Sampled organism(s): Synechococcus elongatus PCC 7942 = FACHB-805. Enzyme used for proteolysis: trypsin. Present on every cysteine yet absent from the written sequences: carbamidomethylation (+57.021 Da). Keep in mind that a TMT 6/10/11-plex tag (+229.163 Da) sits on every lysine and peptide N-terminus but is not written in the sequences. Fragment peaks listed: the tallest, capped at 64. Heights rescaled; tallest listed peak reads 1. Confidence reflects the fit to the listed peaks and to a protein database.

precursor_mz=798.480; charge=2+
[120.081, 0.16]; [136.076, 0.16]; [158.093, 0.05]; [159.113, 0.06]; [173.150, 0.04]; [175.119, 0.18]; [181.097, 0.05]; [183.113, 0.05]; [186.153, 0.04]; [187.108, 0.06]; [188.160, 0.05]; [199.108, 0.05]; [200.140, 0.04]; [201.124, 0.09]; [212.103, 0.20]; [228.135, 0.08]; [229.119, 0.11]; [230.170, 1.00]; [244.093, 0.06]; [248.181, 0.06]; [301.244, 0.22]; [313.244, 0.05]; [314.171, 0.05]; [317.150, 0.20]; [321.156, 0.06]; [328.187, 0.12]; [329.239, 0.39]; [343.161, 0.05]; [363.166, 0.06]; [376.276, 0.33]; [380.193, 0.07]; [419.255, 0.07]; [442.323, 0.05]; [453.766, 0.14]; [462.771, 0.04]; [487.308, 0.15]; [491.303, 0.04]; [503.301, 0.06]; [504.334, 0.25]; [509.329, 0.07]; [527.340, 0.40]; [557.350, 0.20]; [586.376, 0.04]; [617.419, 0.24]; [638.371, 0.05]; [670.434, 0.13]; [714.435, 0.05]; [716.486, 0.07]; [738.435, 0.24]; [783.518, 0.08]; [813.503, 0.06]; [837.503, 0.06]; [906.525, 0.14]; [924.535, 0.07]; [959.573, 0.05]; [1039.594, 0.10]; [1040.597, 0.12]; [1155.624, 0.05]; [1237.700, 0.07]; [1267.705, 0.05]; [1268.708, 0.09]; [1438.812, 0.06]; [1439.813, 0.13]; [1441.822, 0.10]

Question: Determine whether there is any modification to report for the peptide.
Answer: None.

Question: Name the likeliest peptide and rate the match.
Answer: VLDLLQTVFYR (probable)

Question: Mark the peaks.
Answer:
mz,ion
230.170,whole tag
329.239,b1
301.244,a1
557.350,b3
175.119,y1
136.076,imm Y
120.081,imm F
670.434,b4
1040.597,y8 M+1
1039.594,y8
783.518,b5
321.156,y2-NH3
442.323,b2
1267.705,y10
158.093,y1-NH3

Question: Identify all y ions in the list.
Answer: y1, y8 and y10.

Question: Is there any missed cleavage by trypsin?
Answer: The peptide contains none.